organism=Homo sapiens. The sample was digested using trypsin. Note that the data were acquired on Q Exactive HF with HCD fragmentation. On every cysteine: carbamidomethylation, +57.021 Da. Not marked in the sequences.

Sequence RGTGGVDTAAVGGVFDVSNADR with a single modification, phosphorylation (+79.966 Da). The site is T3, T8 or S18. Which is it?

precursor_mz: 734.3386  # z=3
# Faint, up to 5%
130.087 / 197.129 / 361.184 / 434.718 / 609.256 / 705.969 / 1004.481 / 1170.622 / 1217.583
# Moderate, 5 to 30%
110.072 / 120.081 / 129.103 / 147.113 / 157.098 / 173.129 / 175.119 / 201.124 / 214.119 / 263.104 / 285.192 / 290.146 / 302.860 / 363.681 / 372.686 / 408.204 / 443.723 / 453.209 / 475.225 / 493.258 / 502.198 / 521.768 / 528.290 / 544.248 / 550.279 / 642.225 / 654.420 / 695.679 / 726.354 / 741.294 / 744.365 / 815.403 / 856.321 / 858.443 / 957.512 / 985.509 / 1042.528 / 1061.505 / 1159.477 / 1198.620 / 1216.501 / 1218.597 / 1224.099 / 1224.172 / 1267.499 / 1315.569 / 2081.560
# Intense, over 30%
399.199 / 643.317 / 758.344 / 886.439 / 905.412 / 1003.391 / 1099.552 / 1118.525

b10 at 886.439, y8 at 1003.391 and b13 at 1099.552 can be matched with the modification on S18, but not with it on T8. The evidence from b10 at 886.439, y8 at 1003.391 and b13 at 1099.552 fits S18 and not T3. Modification site S18, peptide RGTGGVDTAAVGGVFDVS(+79.97)NADR.

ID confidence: 0.99
Fragment ions:
ion	m/z
F immonium	120.081
int. GV-CO	129.103
int. GV	157.098
y1	175.119
int. GGV	214.119
int. FD	263.104
y2	290.146
y3	361.184
b8-H2O^2+	363.681
b8^2+	372.686
b9-H2O^2+	399.199
b9^2+	408.204
b10-H2O^2+	434.718
b10^2+	443.723
y8-H3PO4^2+	453.209
y4	475.225
b11^2+	493.258
y8^2+	502.198
b12^2+	521.768
b6	528.290
y5-H3PO4	544.248
b13^2+	550.279
y5	642.225
b7	643.317
b8-H2O	726.354
y6	741.294
b8	744.365
y7-H3PO4	758.344
b9	815.403
y7	856.321
a10	858.443
b10	886.439
y8-H3PO4	905.412
a11	957.512
b11	985.509
y8	1003.391
y9-H3PO4	1004.481
b12	1042.528
y10-H3PO4	1061.505
b13	1099.552
y11-H3PO4	1118.525
y10	1159.477
a14	1170.622
b14	1198.620
y11	1216.501
y12-H3PO4	1217.583
y12-H3PO4 iso1	1218.597
y12	1315.569